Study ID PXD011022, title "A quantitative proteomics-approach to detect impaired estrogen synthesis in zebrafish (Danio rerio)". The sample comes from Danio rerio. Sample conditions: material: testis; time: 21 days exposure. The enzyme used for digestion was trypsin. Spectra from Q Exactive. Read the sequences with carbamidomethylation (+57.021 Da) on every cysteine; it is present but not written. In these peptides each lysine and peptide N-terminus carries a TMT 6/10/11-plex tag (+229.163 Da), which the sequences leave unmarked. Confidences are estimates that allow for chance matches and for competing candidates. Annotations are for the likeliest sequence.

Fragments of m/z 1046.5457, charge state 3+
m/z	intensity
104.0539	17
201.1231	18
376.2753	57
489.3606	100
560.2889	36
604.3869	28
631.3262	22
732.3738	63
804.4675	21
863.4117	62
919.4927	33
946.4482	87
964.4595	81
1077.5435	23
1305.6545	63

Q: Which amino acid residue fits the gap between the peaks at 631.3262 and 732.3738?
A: The separation is 101.0476, consistent with threonine (T) at residue mass 101.0477.

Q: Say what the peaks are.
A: [(376.2753, "y1"), (489.3606, "y2"), (604.3869, "y3"), (804.4675, "y5"), (919.4927, "y6"), (560.2889, "b3"), (631.3262, "b4"), (732.3738, "b5"), (863.4117, "b6"), (964.4595, "b7"), (1077.5435, "b8"), (1305.6545, "b10"), (946.4482, "b7-18"), (104.0539, "immonium M")]

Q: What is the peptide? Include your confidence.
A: TNDATMTILDIGLPTGFDIDEADLK
Confidence in the match: 0.99

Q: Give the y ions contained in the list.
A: y1, y2, y3, y5 and y6.

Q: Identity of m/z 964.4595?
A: You are looking at b7 at m/z 964.4595, which corresponds to the first 7 residues (TNDATMT), charge 1+.